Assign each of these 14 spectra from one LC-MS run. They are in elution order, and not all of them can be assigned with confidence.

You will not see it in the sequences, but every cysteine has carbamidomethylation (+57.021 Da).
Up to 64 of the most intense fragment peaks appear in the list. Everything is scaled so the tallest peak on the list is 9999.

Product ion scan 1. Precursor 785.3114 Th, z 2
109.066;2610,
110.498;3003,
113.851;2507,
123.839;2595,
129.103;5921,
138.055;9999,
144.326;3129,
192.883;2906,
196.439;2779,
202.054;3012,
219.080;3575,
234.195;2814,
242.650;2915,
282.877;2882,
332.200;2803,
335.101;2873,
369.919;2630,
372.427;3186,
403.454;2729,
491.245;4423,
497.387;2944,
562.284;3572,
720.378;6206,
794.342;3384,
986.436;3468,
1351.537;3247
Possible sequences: {"AM[+15.9949]ENGNMDEASQEK": "toss-up"}
Matched peaks: 129.103: y1-H2O, 219.080: b2, 491.245: y4, 562.284: y5, 1351.537: y12

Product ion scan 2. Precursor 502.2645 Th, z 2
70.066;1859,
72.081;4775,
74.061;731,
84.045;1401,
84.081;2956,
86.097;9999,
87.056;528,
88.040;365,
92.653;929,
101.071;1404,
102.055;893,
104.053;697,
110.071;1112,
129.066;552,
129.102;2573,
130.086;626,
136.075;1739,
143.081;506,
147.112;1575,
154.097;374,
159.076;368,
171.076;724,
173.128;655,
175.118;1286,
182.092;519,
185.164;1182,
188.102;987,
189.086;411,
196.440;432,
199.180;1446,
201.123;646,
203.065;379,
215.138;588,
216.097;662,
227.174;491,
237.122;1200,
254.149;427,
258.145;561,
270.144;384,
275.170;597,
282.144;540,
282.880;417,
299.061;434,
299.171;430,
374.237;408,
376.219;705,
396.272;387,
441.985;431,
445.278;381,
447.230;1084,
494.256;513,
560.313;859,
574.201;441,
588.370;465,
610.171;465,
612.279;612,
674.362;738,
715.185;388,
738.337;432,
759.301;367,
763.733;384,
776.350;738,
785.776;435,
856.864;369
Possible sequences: {"QAVMEAVQK": "near certain"}
Matched peaks: 72.081: immonium V, 84.045: immonium E-H2O, 84.081: immonium K-NH3, 101.071: a1, 102.055: immonium E, 104.053: immonium M, 129.102: y1-H2O, 130.086: y1-NH3, 147.112: y1, 182.092: b2-H2O, 258.145: y2-NH3, 275.170: y2, 282.144: b3-NH3, 299.171: b3, 374.237: y3, 445.278: y4, 612.279: b6-H2O

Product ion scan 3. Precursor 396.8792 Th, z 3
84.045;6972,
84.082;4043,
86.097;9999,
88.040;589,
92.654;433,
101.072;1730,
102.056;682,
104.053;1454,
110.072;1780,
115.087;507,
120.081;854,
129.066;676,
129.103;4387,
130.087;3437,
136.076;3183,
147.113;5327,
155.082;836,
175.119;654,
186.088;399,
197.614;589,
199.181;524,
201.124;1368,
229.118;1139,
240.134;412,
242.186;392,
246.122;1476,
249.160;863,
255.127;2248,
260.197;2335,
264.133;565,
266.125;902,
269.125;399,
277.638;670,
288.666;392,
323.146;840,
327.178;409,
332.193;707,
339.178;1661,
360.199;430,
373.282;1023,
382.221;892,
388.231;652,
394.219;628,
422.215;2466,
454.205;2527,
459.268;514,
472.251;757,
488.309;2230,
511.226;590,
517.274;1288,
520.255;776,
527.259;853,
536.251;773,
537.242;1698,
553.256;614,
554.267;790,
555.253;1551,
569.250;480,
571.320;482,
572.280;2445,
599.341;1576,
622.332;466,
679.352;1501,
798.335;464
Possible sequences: {"EARDTQDLLK": "very likely"}
Matched peaks: 84.045: immonium E-H2O, 84.082: immonium K-NH3, 86.097: immonium L/I, 88.040: immonium D, 101.072: immonium Q, 102.056: a1, 129.103: y1-H2O, 130.087: y1-NH3, 147.113: y1, 242.186: y2-H2O, 260.197: y2, 339.178: b3-H2O, 373.282: y3, 454.205: b4-H2O, 488.309: y4, 555.253: b5-H2O, 599.341: y5-NH3, 798.335: b7-H2O

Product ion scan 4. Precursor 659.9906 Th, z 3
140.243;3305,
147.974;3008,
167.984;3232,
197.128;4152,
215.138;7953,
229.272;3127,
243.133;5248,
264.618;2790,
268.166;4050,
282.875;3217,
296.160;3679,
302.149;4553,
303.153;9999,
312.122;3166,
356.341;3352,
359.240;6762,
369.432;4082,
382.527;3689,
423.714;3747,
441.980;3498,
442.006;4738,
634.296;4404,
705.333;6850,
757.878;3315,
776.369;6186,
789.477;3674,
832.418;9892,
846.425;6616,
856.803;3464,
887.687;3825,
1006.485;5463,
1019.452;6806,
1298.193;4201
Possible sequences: {"QRFTGQQINEAACDLAR": "very likely"}
Matched peaks: 359.240: y3, 423.714: b7^2, 634.296: y5, 705.333: y6, 776.369: y7, 846.425: b7, 1019.452: y9

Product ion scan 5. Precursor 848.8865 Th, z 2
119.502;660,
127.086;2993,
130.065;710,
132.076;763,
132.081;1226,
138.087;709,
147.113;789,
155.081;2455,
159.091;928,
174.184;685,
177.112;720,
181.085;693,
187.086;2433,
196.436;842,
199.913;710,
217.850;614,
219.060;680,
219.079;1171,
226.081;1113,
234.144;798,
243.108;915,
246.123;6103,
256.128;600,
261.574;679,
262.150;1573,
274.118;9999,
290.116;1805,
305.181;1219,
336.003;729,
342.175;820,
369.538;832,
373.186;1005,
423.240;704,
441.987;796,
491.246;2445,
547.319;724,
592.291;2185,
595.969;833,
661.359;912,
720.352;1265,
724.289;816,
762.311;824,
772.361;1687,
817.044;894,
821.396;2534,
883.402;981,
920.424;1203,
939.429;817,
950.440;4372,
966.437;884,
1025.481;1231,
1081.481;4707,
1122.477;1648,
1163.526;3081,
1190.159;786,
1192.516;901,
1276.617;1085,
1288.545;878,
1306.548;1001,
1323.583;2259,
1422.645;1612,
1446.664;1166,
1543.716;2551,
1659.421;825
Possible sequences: {"SMAMLGNSEDNTALSR": "very likely"}
Matched peaks: 219.079: b2, 262.150: y2, 290.116: b3, 547.319: y5, 661.359: y6, 1163.526: y11, 1276.617: y12
Probable second peptide in the scan: SWVNQMETQTGEASK (2+), giving 147.113: y1, 234.144: y2, 274.118: b2, 305.181: y3, 373.186: b3, 491.246: y5, 592.291: y6, 720.352: y7, 821.396: y8, 950.440: y9, 1081.481: y10, 1323.583: y12, 1422.645: y13

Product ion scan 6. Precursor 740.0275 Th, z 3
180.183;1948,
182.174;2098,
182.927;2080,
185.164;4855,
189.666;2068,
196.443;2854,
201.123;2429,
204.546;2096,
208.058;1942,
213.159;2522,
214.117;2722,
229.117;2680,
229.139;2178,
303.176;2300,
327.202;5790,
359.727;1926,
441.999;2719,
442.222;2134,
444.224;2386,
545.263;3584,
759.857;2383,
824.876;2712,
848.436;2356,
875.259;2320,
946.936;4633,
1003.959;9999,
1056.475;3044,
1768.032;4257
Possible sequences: {"LVNMLESVQDNQQRMEQR": "very likely"}
Matched peaks: 185.164: a2, 213.159: b2, 303.176: y2, 327.202: b3, 545.263: y8^2, 759.857: y12^2

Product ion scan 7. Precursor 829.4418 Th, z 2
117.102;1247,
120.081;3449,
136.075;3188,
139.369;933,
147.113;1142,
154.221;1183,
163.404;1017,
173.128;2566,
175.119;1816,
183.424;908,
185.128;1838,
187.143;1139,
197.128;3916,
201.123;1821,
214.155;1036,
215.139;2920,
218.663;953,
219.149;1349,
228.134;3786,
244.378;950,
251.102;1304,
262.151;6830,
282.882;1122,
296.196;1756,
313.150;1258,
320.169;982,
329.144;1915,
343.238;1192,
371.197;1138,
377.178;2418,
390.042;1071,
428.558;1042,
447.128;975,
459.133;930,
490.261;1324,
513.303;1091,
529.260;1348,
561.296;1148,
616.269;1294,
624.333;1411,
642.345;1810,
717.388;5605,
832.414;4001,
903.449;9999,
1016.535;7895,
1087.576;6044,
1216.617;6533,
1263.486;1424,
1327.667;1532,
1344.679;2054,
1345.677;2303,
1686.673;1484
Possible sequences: {"ITVQEALADNLIDSR": "near certain"}
Matched peaks: 173.128: int TV-CO, 175.119: y1, 185.128: int AL, 187.143: a2, 197.128: b2-H2O, 201.123: int TV, 215.139: b2, 228.134: int VQ, 262.151: y2, 296.196: b3-H2O, 329.144: int QEA, 377.178: y3, 490.261: y4, 624.333: b6-H2O, 642.345: b6, 717.388: y6, 832.414: y7, 903.449: y8, 1016.535: y9, 1087.576: y10, 1216.617: y11, 1344.679: y12, 1345.677: y12+i

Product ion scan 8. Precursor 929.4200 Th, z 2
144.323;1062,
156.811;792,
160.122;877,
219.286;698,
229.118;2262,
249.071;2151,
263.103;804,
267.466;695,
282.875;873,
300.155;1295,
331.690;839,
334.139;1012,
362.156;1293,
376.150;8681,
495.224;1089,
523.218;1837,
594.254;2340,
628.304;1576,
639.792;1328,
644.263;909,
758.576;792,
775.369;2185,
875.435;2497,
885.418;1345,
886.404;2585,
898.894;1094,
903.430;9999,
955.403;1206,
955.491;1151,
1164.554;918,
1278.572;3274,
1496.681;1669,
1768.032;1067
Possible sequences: {"QLRDDFQPYDFALDD": "very likely"}
Matched peaks: 229.118: int LD, 249.071: y2, 263.103: int DF, 300.155: int ALD, 334.139: int DFA, 362.156: y3, 376.150: int PYD, 523.218: int PYDF, 594.254: int PYDFA, 628.304: b5, 639.792: b10^2, 775.369: b6, 875.435: a7, 885.418: b7-H2O, 886.404: b7-NH3, 903.430: b7, 955.403: y8, 1278.572: b10, 1496.681: b12

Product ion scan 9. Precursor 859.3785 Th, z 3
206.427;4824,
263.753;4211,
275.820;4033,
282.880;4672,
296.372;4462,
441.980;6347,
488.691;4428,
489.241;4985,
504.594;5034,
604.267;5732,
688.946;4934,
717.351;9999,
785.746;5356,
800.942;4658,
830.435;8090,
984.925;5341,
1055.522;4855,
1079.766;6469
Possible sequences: {"NPFQQNMLSM[+15.9949]SECYILDNGGNK": "long shot", "NPFQQNM[+15.9949]LSMSECYILDNGGNK": "long shot"}
Matched peaks, taking the likeliest candidate: 489.241: y5, 604.267: y6, 717.351: y7, 830.435: y8

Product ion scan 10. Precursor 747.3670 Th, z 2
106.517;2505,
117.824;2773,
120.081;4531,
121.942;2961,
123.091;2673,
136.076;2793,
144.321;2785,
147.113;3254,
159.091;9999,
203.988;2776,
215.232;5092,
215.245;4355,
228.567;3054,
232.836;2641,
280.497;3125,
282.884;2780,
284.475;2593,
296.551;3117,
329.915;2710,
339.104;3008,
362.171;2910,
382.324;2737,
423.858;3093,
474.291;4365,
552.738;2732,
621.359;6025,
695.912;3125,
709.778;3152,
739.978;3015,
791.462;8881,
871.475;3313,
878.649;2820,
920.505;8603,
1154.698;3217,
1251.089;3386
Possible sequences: {"GTDNWEAVFDIVK": "very likely"}
Matched peaks: 120.081: immonium F, 147.113: y1, 159.091: immonium W, 362.171: int VFD, 474.291: y4, 621.359: y5, 791.462: y7, 920.505: y8

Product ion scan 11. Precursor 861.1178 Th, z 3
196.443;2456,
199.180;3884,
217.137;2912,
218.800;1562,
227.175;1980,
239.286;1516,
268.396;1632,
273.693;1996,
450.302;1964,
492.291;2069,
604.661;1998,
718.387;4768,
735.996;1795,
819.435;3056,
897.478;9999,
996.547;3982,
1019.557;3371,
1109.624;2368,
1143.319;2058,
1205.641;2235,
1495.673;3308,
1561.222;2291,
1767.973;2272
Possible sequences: {"VGLSPEPNNQVQLWSITPEGFIR": "toss-up"}
Matched peaks: 492.291: y4, 718.387: y6, 819.435: y7, 1019.557: y9, 1205.641: y10

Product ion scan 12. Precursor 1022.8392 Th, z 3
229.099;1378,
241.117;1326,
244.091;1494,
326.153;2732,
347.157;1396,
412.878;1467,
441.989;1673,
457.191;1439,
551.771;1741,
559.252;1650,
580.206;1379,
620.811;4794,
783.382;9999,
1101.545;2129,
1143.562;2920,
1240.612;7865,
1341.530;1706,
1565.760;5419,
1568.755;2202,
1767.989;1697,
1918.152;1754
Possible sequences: {"WAPMTQTAGLTVLMPPMPPSPANAWCLK": "toss-up"}
Matched peaks: 229.099: int PM, 326.153: int MPP, 457.191: int MPPM, 559.252: int PMTQT, 620.811: y11^2, 783.382: y14^2, 1143.562: y10, 1240.612: y11, 1565.760: y14

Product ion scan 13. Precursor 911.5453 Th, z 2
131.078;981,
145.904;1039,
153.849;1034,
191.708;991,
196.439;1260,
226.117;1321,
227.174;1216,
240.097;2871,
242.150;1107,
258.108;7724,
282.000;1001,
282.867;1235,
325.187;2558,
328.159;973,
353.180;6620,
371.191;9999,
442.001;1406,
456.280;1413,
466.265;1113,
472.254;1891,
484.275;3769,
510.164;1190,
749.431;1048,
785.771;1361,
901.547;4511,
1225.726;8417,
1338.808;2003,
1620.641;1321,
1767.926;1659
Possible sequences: {"EQLIIPQVPLFNILGK": "very likely"}
Matched peaks: 226.117: int PQ, 227.174: int LI, 240.097: b2-H2O, 242.150: int QL, 258.108: b2, 325.187: int PQV, 353.180: b3-H2O, 371.191: b3, 456.280: a4, 466.265: b4-H2O, 472.254: int PLFN, 484.275: b4, 901.547: y8, 1225.726: y11, 1338.808: y12

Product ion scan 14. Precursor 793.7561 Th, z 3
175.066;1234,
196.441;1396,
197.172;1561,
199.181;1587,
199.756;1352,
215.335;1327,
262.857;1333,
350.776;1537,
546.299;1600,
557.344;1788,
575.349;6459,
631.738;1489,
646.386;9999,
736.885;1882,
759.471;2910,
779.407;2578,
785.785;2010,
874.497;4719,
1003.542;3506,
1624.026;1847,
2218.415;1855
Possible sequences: {"GDPPLWLALENGLEDIASTLVR": "very likely"}
Matched peaks: 557.344: y5-H2O, 575.349: y5, 646.386: y6, 759.471: y7, 779.407: b7, 874.497: y8, 1003.542: y9

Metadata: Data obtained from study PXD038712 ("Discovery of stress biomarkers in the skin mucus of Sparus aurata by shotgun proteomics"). Material from Sparus aurata was analysed. Recorded for this sample: material: skin mucus; treatment: hypoxia. Protein digestion was performed with trypsin. Note that the instrument was Q Exactive.